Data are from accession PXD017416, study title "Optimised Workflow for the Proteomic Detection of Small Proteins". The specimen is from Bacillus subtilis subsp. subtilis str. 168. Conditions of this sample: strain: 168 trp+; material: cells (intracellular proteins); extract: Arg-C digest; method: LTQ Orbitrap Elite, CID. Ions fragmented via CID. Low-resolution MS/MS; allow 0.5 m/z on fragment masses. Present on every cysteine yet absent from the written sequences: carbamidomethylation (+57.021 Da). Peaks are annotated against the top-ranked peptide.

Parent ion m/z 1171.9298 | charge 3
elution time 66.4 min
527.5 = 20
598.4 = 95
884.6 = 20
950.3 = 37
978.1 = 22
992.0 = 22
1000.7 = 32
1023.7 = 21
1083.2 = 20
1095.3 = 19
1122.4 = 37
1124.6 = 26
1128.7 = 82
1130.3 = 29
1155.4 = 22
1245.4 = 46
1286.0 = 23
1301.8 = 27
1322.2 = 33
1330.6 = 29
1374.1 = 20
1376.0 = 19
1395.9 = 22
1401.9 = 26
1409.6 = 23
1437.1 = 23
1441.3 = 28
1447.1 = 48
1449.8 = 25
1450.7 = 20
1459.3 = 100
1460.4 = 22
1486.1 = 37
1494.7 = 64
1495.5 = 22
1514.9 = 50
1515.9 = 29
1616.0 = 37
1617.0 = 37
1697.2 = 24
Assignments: 527.5 y5, 598.4 y6, 884.6 a9, 950.3 y19 2+, 978.1 b19 2+, 1000.7 y20 2+, 1023.7 y10-NH3, 1124.6 y11-NH3, 1245.4 y24 2+, 1301.8 y25 2+, 1330.6 y26 2+, 1376.0 y13, 1401.9 b13, 1409.6 b27 2+, 1447.1 y14, 1449.8 b28-H2O 2+, 1494.7 b29 2+, 1514.9 b14, 1515.9 b14 M+1, 1616.0 b15, 1617.0 b15 M+1
Peptide matches: {"AVEQAELNGLNDFLTGPNAIAFSTEDVVAPAKVL": "very likely, 90%"}
Formula: C157H249N39O52
Monoisotopic mass: 3512.8039 Da
Bond coverage: 12 of 33
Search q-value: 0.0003
Source protein: Large ribosomal subunit protein uL10 (rplJ, P42923)
Residues: 63-96
Precursor neutral mass: 3512.768 Da